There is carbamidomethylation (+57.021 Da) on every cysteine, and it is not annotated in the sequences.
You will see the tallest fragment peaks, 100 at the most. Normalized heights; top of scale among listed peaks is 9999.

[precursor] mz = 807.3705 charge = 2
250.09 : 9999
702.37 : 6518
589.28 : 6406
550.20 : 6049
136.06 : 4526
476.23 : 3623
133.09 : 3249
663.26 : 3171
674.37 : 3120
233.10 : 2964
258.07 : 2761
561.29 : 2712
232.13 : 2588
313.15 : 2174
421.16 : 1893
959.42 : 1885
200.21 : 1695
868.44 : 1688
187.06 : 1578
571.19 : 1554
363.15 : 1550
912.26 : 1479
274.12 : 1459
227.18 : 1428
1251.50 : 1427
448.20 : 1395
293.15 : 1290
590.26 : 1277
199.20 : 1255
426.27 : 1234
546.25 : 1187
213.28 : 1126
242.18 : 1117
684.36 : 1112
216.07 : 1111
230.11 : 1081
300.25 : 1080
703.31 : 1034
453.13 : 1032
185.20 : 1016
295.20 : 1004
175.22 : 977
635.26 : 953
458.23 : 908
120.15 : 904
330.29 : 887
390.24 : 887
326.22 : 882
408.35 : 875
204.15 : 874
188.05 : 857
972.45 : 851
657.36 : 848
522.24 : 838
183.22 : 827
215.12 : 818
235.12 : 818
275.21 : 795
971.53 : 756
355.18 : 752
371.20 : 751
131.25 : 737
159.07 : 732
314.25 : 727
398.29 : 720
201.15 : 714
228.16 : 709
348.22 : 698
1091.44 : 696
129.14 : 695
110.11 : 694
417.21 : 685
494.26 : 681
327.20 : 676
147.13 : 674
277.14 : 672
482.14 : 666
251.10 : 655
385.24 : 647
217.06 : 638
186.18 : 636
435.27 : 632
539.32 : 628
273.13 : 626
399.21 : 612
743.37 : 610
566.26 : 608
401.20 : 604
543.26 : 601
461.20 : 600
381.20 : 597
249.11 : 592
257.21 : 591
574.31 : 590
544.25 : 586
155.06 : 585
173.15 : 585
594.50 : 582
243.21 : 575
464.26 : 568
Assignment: LPGSAYIPCYEICA, 99%
PTMs: only the fixed ones; Chemical formula: C72H108N16O22S2; Theoretical neutral mass: 1612.7266 Da; Precursor mass error: -0.1 ppm; Explained intensity: 37%; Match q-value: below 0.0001
Explained peaks:
ion	m/z
y2	250.09
y3	363.15
y7	912.26
b4	355.18
b5	426.27
b6	589.28
b7	702.37
b9	959.42
b11	1251.50
y2-H2O	232.13
b6-H2O	571.19
b7-H2O	684.36
a2	183.22
a5	398.29
a6	561.29
a7	674.37
imm(Y)	136.06
b6 isotope	590.26
b7 isotope	703.31

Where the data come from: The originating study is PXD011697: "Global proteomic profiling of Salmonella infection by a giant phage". Biological source: Salmonella phage SPN3US. Experimental condition: material: cells; medium: M9CA medium with glucose. Protease: trypsin. The experiment used Orbitrap Fusion Lumos as its mass spectrometer. Fragment m/z values are accurate only to about 0.5.